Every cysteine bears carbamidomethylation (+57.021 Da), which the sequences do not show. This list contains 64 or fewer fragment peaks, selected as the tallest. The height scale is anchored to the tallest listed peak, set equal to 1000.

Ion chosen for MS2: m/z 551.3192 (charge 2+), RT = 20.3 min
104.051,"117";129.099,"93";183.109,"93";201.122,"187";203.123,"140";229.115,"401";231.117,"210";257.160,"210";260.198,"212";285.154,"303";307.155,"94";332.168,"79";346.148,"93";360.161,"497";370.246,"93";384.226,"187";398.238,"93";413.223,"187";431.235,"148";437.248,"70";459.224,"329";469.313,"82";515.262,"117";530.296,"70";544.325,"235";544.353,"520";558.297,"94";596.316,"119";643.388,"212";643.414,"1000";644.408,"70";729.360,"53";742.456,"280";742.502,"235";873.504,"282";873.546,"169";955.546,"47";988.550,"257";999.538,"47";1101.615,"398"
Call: LDMVVGGAVLK (confidence 99%)
Modified residues: none | Elemental formula: C49H88N12O14S | Theoretical neutral mass: 1100.6264 Da | Precursor mass error: -2.3 ppm | Bonds covered: 7 of 10 | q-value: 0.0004
Peak assignments: 104.051 -> M immonium, 201.122 -> a2, 203.123 -> int MV-CO, 229.115 -> b2, 231.117 -> int MV, 260.198 -> y2, 332.168 -> a3, 360.161 -> b3, 431.235 -> a4, 459.224 -> b4, 544.353 -> y6, 558.297 -> b5, 643.414 -> y7, 955.546 -> b10, 988.550 -> y10

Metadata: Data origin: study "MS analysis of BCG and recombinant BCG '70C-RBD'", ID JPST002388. Recorded for this sample: organism: Mycobacterium bovis BCG; medium: Sauton medium; extract: SDS-PAGE gel band, in-gel trypsin digest. Proteins were subjected to digestion with trypsin. Recorded on TripleTOF 5600.